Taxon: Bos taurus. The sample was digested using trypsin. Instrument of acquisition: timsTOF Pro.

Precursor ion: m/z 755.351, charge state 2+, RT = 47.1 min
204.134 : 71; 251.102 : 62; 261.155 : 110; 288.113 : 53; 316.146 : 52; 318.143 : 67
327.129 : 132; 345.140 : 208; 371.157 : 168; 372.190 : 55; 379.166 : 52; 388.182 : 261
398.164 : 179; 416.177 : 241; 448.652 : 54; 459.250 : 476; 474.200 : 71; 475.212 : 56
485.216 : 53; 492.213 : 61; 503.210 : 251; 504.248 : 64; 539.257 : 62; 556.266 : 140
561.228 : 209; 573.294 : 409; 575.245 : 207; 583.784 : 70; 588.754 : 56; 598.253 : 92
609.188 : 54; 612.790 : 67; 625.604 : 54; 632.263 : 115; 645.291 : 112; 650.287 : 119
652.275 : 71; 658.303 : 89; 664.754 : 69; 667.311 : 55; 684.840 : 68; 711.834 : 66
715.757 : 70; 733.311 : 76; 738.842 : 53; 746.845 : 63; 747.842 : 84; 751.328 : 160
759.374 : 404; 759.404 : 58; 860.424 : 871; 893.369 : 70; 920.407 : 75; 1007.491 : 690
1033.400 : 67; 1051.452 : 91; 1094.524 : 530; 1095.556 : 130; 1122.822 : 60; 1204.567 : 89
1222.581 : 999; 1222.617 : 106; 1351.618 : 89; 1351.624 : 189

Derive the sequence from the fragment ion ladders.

For precursor m/z 755.351 and charge 2+: neutral mass 1508.687 Da.

The y ladder begins at 19.018 (water plus a proton) and is read from the C-terminus:
y2 204.134: +185.116 = a gap (could be G + K, in either order)
y3 261.155: +57.021 = G
y5 459.250: +198.095 = a gap (could be P + T, in either order)
y6 573.294: +114.044 = N
y7 759.374: +186.080 = W
y8 860.424: +101.050 = T
y9 1007.491: +147.067 = F
y10 1094.524: +87.033 = S
y? 1222.581: +128.057 = a gap (could be Q, or A + G, in either order)
y? 1351.624: +129.043 = E
Step from the final y ion to the whole peptide (MH+): 158.07 = a gap (could be A + S, or G + T, in either order)

For the b series, read from the N-terminus and start from a proton (1.007):
b? 345.140: +344.133 = a gap, left open
b? 416.177: +71.037 = A
b? 503.210: +87.033 = S
b? 751.328: +248.118 = a gap (could be F + T, in either order)
b? 1051.452: +300.124 = a gap (could be H + Y, or N + W, in either order)

Joining the ladders at b 345.140 and y 1222.581: 57.02 = G

These singly charged ions give only part of the sequence: <gap 158.07>EGASFTWN<gap 198.095>G<gap 185.116>.

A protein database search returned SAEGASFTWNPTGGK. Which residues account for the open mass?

Gap 158.07 -> SA (158.069)
Gap 198.095 -> PT (198.100)
Gap 185.116 -> GK (185.116)
Whole peptide: calculated 1508.690 Da, measured 1508.687.

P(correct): 99%
Matched peaks: 1222.581 = y12, 860.424 = y8, 1007.491 = y9, 1094.524 = y10, 459.250 = y5, 573.294 = y6, 759.374 = y7, 388.182 = a5, 503.210 = b6, 416.177 = b5, 345.140 = b4, 1351.624 = y13, 398.164 = b5-H2O, 751.328 = b8, 556.266 = y6-NH3, 327.129 = b4-H2O, 632.263 = b7-H2O, 261.155 = y3, 1051.452 = b10, 1204.567 = y12-H2O, 733.311 = b8-H2O, 204.134 = y2, 711.834 = y14++, 504.248 = y9++, 539.257 = y10-NH3++, 475.212 = a6, 667.311 = y13-H2O++